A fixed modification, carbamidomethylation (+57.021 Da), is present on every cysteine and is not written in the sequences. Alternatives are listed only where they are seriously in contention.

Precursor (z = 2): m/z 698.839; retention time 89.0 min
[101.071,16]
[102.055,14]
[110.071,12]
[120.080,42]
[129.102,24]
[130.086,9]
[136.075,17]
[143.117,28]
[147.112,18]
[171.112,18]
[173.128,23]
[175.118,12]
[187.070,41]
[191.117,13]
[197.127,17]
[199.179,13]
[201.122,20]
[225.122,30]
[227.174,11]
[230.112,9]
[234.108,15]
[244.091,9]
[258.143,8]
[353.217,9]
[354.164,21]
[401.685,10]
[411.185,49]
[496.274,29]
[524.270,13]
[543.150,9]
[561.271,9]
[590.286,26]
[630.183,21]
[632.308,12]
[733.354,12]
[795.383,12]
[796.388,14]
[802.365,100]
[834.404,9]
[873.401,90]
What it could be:
#1 [Gln->pyro-Glu]-QLEGIAPDSEQAR (almost certain)
Share of listed intensity explained: 59%; Cleavages seen: 7 of 12; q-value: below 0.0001; From protein: Desmoplakin (DSP, A0A671Y523); Taxon: Sparus aurata; Neutral mass: 1395.663 Da; Residues the ladder does not order: Q1-L2, P7-D8, S9-A12
Peak annotations: y7 (802.365); y8 (873.401); b4 (411.185); internal EG (187.070); b2 (225.122); a5 (496.274); internal GI-CO (143.117); y5 (590.286); b3 (354.164); internal GI (171.112); a2 (197.127); immonium Q (101.071); immonium E (102.055); b5 (524.270); y1 (175.118); y7++ (401.685)

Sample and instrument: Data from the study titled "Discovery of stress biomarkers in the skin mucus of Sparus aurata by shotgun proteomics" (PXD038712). Source organism: Sparus aurata. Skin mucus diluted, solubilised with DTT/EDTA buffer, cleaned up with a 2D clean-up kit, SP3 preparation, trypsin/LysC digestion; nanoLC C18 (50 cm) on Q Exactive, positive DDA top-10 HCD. The sample: material: skin mucus; treatment: hypoxia. Digest: trypsin. For these measurements the instrument was Q Exactive.